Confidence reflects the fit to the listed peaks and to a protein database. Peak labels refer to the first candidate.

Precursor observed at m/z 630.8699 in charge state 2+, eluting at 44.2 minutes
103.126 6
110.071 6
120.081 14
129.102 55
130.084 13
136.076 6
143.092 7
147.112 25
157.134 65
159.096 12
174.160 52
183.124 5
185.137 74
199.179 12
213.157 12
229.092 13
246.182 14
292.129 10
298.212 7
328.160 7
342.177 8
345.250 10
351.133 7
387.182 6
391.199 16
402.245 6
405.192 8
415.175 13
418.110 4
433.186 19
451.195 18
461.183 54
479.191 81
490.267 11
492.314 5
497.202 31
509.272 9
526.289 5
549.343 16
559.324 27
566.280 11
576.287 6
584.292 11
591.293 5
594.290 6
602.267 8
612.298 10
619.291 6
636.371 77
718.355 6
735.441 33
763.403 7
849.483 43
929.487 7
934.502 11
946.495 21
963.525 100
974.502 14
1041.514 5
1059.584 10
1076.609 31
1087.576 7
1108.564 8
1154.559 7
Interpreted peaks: 120.081 (immonium F) | 129.102 (y1-H2O) | 130.084 (y1-NH3) | 147.112 (y1) | 157.134 (a2) | 229.092 (int. NN) | 246.182 (y2) | 292.129 (int. SGF) | 298.212 (b3) | 328.160 (int. NNV) | 342.177 (int. INN) | 345.250 (y3) | 391.199 (int. VSGF) | 492.314 (y4) | 509.272 (b5-NH3) | 526.289 (b5) | 549.343 (y5) | 636.371 (y6) | 735.441 (y7) | 849.483 (y8) | 946.495 (y9-NH3) | 963.525 (y9) | 1059.584 (y10-NH3) | 1076.609 (y10)
Proposed sequence: ALINNVSGFVVK
Certainty: confident, 99%
Other possibilities: none
Modified residues: none
Explained intensity: 50%
Observed mass: 1259.725 Da
Stretches of unproven order: A1-L2

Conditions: The digest was prepared with trypsin.